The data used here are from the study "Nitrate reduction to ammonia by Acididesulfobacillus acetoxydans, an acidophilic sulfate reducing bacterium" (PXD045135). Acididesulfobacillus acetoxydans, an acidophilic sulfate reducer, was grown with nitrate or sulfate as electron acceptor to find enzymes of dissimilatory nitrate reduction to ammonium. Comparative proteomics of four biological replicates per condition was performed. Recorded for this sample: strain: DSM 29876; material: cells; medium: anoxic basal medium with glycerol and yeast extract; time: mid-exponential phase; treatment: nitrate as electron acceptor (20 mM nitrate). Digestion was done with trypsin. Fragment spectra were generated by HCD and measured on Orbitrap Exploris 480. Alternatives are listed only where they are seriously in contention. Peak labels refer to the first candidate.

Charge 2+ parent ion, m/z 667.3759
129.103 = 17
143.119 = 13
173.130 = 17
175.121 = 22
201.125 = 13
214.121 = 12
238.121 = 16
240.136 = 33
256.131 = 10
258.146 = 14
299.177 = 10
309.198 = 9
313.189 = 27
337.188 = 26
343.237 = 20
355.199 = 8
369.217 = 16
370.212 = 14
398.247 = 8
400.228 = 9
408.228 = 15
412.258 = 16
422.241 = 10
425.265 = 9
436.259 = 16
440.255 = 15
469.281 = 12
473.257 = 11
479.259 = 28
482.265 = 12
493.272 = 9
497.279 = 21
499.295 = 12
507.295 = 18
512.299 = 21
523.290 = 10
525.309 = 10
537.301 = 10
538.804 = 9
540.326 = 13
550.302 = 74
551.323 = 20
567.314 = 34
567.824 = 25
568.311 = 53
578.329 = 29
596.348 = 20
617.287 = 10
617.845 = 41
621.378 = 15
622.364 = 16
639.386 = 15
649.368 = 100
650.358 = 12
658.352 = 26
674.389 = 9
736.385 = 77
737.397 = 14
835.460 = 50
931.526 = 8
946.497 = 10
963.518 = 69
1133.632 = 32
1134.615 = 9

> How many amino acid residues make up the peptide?
12 residues long.

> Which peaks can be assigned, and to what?
- y1, 175.121
- y3, 425.265
- y4, 512.299
- y5, 649.368
- y6, 736.385
- y7, 835.460
- y8, 963.518
- y8++, 482.265
- y9++, 538.804
- y10, 1133.632
- y10++, 567.314
- y11++, 617.845
- b2, 201.125
- b3, 258.146
- b5, 499.295
- y8-NH3, 946.497
- y8-H2O++, 473.257
- b3-H2O, 240.136
- a2, 173.130

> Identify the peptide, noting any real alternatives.
VTGIQVSHSHIR
Estimated confidence: 0.99
Other possibilities: none found